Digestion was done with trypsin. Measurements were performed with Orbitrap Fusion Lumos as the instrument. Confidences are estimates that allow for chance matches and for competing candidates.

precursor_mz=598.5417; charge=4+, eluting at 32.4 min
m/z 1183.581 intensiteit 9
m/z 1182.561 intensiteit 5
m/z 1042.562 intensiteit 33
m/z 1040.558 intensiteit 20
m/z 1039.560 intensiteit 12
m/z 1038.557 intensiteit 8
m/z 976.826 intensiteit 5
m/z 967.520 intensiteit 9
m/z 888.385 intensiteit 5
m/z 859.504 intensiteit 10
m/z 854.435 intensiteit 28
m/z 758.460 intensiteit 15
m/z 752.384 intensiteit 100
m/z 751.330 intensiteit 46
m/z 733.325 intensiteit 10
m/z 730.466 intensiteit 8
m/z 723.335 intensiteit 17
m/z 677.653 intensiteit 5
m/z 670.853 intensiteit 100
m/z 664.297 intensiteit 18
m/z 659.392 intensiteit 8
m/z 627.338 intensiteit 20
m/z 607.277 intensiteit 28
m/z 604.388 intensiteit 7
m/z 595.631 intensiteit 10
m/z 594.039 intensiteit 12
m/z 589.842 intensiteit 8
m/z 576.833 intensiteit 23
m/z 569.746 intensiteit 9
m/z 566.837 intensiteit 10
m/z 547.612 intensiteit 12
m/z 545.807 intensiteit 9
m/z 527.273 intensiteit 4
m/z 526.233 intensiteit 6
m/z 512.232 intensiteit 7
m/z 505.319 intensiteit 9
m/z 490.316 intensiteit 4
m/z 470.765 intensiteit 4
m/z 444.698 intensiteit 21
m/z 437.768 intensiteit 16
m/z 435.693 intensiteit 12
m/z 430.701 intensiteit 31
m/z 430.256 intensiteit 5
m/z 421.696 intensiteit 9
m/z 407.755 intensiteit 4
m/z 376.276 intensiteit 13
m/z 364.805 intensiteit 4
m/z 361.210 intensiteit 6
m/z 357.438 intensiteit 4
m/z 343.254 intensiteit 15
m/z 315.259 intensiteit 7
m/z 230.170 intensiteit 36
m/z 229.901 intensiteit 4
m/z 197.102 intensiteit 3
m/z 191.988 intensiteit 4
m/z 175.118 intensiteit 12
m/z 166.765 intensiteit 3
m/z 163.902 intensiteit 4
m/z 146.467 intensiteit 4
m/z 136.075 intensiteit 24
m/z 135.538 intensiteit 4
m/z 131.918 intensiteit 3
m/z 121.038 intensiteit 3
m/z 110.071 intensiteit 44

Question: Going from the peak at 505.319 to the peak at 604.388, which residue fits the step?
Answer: Delta = 99.069; match: valine (V) (residue mass 99.068).

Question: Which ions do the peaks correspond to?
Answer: 376.276 [y1+], 505.319 [y2+], 604.388 [y3+], 437.768 [y5++], 545.807 [y7++], 627.338 [y8++], 670.853 [y9++], 752.384 [y10++], 547.612 [y11+++], 595.631 [y13+++], 677.653 [y15+++], 361.210 [b1+], 607.277 [b3+], 664.297 [b4+], 751.330 [b5+], 888.385 [b6+], 444.698 [b6++], 526.233 [b7++], 569.746 [b8++], 733.325 [b5-H2O+], 435.693 [b6-H2O++], 723.335 [a5+], 594.039 [prec-H2O++++], 110.071 [immonium H], 136.075 [immonium Y], 230.170 [tag ion]

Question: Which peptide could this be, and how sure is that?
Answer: {"(tmt)-MMN(deam)GSHYSYSENRVEK(tmt)": 0.98}

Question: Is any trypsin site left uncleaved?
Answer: 1 missed: after R13.